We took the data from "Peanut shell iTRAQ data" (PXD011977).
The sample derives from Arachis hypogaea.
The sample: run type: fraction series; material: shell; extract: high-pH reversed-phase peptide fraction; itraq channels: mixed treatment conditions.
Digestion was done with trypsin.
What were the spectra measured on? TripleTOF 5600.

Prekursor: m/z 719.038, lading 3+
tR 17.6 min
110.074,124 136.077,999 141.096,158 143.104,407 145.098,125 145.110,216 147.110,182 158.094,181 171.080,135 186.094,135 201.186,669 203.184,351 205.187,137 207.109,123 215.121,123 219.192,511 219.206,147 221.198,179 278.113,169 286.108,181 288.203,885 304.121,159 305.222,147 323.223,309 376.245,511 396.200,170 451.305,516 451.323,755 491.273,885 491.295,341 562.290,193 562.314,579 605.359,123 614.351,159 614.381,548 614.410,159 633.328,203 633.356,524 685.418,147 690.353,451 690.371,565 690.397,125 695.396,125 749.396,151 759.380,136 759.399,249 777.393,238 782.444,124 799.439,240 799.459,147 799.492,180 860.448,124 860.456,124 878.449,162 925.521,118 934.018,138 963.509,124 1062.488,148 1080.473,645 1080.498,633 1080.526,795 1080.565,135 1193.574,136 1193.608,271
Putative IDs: {"[+304.2054]-ADAAGSTSDLYNAYK[+304.2054]": 0.99}
PTMs: an iTRAQ 8-plex tag on the N-terminus and an iTRAQ 8-plex tag on K15 | Calculated mass: 2154.1054 Da | Share of listed intensity explained: 42% | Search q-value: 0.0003 | Neutral mass: 2154.092 Da
Peak assignments:
110.074,124(unknown) 136.077,999(immonium Y) 141.096,158(unknown) 143.104,407(unknown) 145.098,125(unknown) 145.110,216(unknown) 147.110,182(unknown) 158.094,181(unknown) 171.080,135(unknown) 186.094,135(unknown) 201.186,669(unknown) 203.184,351(unknown) 205.187,137(unknown) 207.109,123(unknown) 215.121,123(unknown) 219.192,511(unknown) 219.206,147(unknown) 221.198,179(unknown) 278.113,169(int. YN) 286.108,181(unknown) 288.203,885(unknown) 304.121,159(unknown) 305.222,147(unknown) 323.223,309(unknown) 376.245,511(b1) 396.200,170(unknown) 451.305,516(unknown) 451.323,755(y1) 491.273,885(b2) 491.295,341(unknown) 562.290,193(unknown) 562.314,579(b3) 605.359,123(a4) 614.351,159(unknown) 614.381,548(y2) 614.410,159(unknown) 633.328,203(unknown) 633.356,524(b4) 685.418,147(y3) 690.353,451(unknown) 690.371,565(b5) 690.397,125(unknown) 695.396,125(unknown) 749.396,151(unknown) 759.380,136(unknown) 759.399,249(b6-H2O) 777.393,238(b6) 782.444,124(y4-NH3) 799.439,240(unknown) 799.459,147(y4) 799.492,180(unknown) 860.448,124(b7-H2O) 860.456,124(unknown) 878.449,162(b7) 925.521,118(unknown) 934.018,138(unknown) 963.509,124(unknown) 1062.488,148(b9-H2O) 1080.473,645(unknown) 1080.498,633(b9) 1080.526,795(unknown) 1080.565,135(unknown) 1193.574,136(unknown) 1193.608,271(b10)